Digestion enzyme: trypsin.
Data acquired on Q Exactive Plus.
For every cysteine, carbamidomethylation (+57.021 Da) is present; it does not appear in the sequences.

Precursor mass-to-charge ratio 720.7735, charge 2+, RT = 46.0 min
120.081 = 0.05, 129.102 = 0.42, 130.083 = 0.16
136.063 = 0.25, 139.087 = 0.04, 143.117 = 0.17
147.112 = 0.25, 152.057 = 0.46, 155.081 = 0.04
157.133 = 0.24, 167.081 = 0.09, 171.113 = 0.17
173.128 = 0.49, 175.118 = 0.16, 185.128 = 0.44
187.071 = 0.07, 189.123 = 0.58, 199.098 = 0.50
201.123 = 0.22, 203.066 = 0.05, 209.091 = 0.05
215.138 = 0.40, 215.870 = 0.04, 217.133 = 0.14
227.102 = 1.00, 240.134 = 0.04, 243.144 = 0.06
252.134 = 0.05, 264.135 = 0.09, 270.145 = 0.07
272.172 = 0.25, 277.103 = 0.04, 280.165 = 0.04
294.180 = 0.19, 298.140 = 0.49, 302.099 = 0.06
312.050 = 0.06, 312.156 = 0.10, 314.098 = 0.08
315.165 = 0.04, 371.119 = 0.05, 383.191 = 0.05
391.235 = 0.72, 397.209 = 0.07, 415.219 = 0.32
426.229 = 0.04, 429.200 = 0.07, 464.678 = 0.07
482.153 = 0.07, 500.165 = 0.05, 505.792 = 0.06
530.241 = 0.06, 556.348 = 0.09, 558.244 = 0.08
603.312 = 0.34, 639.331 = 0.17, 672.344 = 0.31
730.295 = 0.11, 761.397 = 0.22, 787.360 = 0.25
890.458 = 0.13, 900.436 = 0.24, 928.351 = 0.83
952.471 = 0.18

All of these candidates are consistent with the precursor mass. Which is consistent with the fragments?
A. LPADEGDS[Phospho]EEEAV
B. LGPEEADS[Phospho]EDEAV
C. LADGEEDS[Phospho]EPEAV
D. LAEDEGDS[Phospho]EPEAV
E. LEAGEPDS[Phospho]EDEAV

Option D: LAEDEGDS[Phospho]EPEAV. Number of matched b and y ions: 2 for A, 3 for B, 4 for C, 6 for D and 1 for E.

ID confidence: secure, 99%
What each peak is: a2 at 157.133 | y2-18 at 171.113 | b2 at 185.128 | y2 at 189.123 | internal PEA at 298.140 | internal DEG at 302.099 | y4-18 at 397.209 | y4 at 415.219 | b4 at 429.200 | b5 at 558.244 | b7 at 730.295 | b9-98 at 928.351